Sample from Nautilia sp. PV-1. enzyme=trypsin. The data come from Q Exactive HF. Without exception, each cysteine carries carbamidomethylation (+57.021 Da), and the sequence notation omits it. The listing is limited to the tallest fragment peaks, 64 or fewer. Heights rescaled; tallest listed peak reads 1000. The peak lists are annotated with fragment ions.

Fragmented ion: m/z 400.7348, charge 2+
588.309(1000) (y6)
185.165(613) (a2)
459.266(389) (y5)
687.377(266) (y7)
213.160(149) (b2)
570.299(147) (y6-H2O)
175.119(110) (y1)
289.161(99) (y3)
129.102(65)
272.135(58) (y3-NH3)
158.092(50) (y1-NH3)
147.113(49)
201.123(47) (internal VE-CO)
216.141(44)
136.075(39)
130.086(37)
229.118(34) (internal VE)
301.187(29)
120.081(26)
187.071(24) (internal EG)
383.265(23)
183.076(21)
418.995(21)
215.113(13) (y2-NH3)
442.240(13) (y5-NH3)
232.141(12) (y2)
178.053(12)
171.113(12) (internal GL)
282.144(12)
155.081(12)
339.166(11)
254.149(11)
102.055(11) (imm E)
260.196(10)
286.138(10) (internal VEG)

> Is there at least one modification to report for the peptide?
Nope.

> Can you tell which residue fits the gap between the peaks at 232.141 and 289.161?
The step is 57.020; glycine (G) has residue mass 57.021 and matches it.

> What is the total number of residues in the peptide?
Residues: 8.

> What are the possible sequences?
IVEGLGGR
Chance of being right: 99%

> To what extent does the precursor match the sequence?
The error is -0.2 ppm, given a calculated m/z of 400.7349.

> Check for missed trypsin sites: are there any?
No site was missed.